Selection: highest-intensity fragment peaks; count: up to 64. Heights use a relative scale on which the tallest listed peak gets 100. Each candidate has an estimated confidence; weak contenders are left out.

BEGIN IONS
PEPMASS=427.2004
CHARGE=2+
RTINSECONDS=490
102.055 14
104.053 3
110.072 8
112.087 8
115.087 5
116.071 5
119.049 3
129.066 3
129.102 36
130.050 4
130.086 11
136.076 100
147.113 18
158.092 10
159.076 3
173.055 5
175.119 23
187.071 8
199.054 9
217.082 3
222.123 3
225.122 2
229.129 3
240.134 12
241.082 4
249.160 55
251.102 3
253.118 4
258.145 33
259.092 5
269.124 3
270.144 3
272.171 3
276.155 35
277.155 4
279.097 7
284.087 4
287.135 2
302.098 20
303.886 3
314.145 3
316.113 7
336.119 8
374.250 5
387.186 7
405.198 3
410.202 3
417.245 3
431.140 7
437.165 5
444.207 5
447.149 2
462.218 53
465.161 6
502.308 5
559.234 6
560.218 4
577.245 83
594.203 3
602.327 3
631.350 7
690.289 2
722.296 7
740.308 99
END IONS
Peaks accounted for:
136.076 immonium Y
740.308 y6
577.245 y5
249.160 a2
462.218 y4
129.102 y1-H2O
276.155 y2
258.145 y2-H2O
302.098 int DGE
147.113 y1
102.055 immonium E
130.086 y1-NH3
187.071 int GE
336.119 int YDG
387.186 y3-H2O
316.113 int GEE
722.296 y6-H2O
279.097 int YD
431.140 int DGEE
465.161 int YDGE
559.234 y5-H2O
259.092 int EE
444.207 y4-H2O
173.055 int DG
277.155 b2
284.087 int DGE-H2O
241.082 int EE-H2O
560.218 y5-NH3
405.198 y3
159.076 int GE-CO
251.102 int YD-CO
Peptide call: IYDGEEK - confident
Mods: none
Theoretical neutral mass: 852.3865 Da
Error: -0.3 ppm
Explained intensity: 80%
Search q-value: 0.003
Protein's organism: Homo sapiens
Observed mass: 852.386 Da
Residues whose order the peaks leave open: none

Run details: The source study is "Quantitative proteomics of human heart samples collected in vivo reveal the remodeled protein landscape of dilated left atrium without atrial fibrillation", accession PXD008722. organism=Homo sapiens. Recorded for this sample: material: right atrium biopsy; clinical group: mitral valve regurgitation; fraction: 5. Proteolytic enzyme: trypsin. Instrument: Q Exactive (fragmentation by HCD).